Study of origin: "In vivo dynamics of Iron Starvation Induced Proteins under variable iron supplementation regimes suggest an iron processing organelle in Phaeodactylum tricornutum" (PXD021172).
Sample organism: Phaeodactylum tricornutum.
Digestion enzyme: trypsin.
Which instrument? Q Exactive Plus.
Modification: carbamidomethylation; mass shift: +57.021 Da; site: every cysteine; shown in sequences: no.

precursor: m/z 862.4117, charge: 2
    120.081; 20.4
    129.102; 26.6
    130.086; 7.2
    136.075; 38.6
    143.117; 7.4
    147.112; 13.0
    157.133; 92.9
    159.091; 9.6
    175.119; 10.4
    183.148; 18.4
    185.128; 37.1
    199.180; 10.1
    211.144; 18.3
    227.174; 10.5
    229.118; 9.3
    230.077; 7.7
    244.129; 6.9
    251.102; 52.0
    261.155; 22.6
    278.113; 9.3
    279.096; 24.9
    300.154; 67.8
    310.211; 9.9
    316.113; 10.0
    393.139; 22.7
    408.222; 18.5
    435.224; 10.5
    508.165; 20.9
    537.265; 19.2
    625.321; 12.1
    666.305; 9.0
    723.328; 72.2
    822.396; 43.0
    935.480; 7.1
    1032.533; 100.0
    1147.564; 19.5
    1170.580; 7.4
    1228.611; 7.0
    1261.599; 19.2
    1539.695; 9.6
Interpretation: AIDYNDPIVGEEFNK [confident, 99%]
Molecular formula: C77H114N18O27
Explained intensity: 92%
Bond coverage: 13 of 14
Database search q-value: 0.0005
Protein: RRM domain-containing protein (PTTT1_LOCUS4302, A0A8J9X176)
Residues: 38-52
Species: Phaeodactylum tricornutum
Observed mass: 1722.809 Da
Cleavage: one end was not made by the enzyme
Residues whose order the peaks leave open: A1-I2
Ions assigned:
147.11: y1
261.16: y2
408.22: y3
537.27: y4
666.31: y5
723.33: y6
822.40: y7
935.48: y8
1032.53: y9
1147.56: y10
1261.60: y11
1539.70: y13
185.13: b2
300.15: b3
129.10: y1-H2O
130.09: y1-NH3
244.13: y2-NH3
157.13: a2
183.15: internal PI-CO
211.14: internal PI
229.12: internal ID
230.08: internal ND
251.10: internal DY-CO
278.11: internal YN
279.10: internal DY
310.21: internal PIV
316.11: internal GEE
393.14: internal DYN
508.17: internal DYND
625.32: internal PIVGEE
120.08: imm(F)
136.08: imm(Y)